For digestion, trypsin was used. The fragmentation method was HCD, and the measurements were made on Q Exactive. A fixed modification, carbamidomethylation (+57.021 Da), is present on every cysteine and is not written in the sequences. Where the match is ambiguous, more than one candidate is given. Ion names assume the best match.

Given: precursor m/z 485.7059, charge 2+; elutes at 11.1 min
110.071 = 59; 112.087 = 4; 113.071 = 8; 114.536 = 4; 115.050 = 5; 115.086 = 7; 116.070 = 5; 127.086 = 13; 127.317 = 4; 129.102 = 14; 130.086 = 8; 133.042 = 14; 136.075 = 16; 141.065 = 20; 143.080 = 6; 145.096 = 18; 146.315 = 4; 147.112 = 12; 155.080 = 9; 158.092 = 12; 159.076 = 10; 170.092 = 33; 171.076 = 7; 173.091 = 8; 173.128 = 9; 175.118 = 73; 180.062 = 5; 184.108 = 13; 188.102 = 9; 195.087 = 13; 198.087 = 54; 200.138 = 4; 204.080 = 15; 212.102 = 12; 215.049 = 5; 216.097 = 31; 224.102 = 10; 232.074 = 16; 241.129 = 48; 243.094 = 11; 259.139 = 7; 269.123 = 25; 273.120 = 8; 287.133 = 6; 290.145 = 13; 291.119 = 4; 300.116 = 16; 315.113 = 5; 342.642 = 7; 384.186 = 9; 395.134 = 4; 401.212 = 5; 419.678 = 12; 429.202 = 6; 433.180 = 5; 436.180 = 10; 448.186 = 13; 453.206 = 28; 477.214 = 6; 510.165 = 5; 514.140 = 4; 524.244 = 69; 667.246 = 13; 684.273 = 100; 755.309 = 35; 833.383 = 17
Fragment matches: [(175.12, "y1"), (290.15, "y2"), (453.21, "y3"), (524.24, "y4"), (684.27, "y5"), (342.64, "y5++"), (755.31, "y6"), (115.05, "b2"), (216.10, "b3"), (287.13, "b4"), (158.09, "y1-NH3"), (273.12, "y2-NH3"), (436.18, "y3-NH3"), (667.25, "y5-NH3"), (419.68, "y7-H2O++"), (448.19, "y8-H2O++"), (198.09, "b3-H2O"), (269.12, "b4-H2O"), (188.10, "a3"), (259.14, "a4"), (141.07, "internal GT-H2O"), (145.10, "internal TA-CO"), (155.08, "internal TA-H2O"), (159.08, "internal GT"), (173.09, "internal TA"), (204.08, "internal AC-CO"), (232.07, "internal AC"), (395.13, "internal CAY"), (510.17, "internal CAYD"), (112.09, "immonium R-NH3"), (133.04, "immonium C(cam)"), (136.08, "immonium Y")]
Top candidate: GGTACAYDR, very high, 99%
Mods: only the fixed ones
Chemical formula: C38H59N13O15S
Calculated mass: 969.3974 Da
Intensity explained: 63%
Bonds covered: 7 of 8
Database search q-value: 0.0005
Protein match: ATP-dependent 6-phosphofructokinase (DASC09_060710, A0AAV5QVX4)
Residues: 481-489
Neutral mass: 969.397 Da
Stretches of unproven order: none